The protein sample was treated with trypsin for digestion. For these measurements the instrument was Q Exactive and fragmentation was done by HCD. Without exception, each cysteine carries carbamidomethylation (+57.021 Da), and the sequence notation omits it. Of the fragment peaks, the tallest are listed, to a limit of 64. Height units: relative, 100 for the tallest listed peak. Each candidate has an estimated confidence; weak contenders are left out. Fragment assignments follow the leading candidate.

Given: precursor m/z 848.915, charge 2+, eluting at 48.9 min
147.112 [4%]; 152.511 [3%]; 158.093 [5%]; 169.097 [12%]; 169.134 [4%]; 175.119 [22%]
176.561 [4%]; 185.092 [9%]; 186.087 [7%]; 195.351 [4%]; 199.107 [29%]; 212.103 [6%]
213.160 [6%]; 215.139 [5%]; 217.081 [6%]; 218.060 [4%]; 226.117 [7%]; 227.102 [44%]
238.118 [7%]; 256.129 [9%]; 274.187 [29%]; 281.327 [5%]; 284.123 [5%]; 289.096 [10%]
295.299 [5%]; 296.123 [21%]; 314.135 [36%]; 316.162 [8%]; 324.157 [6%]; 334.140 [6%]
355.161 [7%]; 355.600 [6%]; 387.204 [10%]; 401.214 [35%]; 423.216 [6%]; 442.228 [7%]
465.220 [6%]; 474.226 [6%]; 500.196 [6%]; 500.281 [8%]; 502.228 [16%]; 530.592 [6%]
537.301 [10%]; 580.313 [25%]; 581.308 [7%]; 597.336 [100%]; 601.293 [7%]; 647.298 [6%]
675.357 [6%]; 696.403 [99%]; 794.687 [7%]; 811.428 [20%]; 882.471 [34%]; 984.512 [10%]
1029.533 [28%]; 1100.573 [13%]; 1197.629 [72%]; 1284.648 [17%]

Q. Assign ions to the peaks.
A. 158.09 = y1-NH3 | 169.10 = int(PA) | 175.12 = y1 | 185.09 = int(SP) | 199.11 = int(PE-CO) | 217.08 = int(ES) | 227.10 = int(PE) | 256.13 = a3 | 274.19 = y2 | 284.12 = b3 | 296.12 = int(PES-H2O) | 314.14 = int(PES) | 316.16 = int(PAF) | 324.16 = int(PPE) | 334.14 = int(FAD) | 387.20 = int(PAFA) | 500.20 = b5 | 500.28 = y4 | 502.23 = int(PAFAD) | 580.31 = y5-NH3 | 597.34 = y5 | 601.29 = int(PAFADV) | 696.40 = y6 | 811.43 = y7 | 882.47 = y8 | 1029.53 = y9 | 1100.57 = y10 | 1197.63 = y11 | 1284.65 = y12

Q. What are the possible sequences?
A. ADPESPAFADVPPEVR
Reliability: 99%

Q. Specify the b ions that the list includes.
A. b3 and b5.